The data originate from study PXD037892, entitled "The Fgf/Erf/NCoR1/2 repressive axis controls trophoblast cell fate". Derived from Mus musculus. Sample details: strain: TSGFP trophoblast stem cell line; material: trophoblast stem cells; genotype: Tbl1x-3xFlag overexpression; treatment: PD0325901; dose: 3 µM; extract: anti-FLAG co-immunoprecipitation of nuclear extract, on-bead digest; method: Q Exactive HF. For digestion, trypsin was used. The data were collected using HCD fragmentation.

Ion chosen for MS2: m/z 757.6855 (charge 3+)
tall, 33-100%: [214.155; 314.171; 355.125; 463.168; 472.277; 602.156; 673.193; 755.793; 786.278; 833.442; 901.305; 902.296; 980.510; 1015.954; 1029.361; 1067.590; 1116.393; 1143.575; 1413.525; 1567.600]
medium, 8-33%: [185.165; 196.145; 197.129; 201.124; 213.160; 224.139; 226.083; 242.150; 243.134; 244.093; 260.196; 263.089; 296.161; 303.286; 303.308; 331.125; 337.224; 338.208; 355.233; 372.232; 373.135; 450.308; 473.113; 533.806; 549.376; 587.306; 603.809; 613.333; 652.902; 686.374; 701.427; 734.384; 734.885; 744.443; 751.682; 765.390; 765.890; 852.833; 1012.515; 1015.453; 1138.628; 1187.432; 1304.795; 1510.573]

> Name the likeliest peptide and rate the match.
QLIIVHGPPEASQDLAEC[Methylthio]C[Methylthio]R (prob. 0.99)

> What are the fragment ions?
int. IV-CO (185.165), int. IV (213.160), a2 (214.155), b2-H2O (224.139), b2 (242.150), int. LAE-H2O (296.161), int. LAE (314.171), int. SQD (331.125), b3-H2O (337.224), b3-NH3 (338.208), b3 (355.233), b7-H2O^2+ (372.232), b4-H2O (450.308), int. LAEC[Methylthio] (463.168), y3 (473.113), b10-H2O^2+ (533.806), b5-H2O (549.376), y4 (602.156), b12-NH3^2+ (613.333), y5 (673.193), b14-H2O^2+ (734.384), b14-H2O^2+ isotope (734.885), b7-NH3 (744.443), p-H2O^3+ (751.682), y13^2+ (755.793), y6 (786.278), y15^2+ (852.833), y7 (901.305), y18^2+ (1015.453), y18^2+ isotope (1015.954), y8 (1029.361), b10-NH3 (1067.590), y9 (1116.393), b11-NH3 (1138.628), y10 (1187.432), y12 (1413.525), y13 (1510.573), y14 (1567.600)
Probably co-isolated: ENEYFFVDPDLK (2+), giving b2 (244.093), y2 (260.196), b3 (373.135), y4 (472.277), y5 (587.306), y6 (686.374), y7 (833.442), y8 (980.510), y9 (1143.575)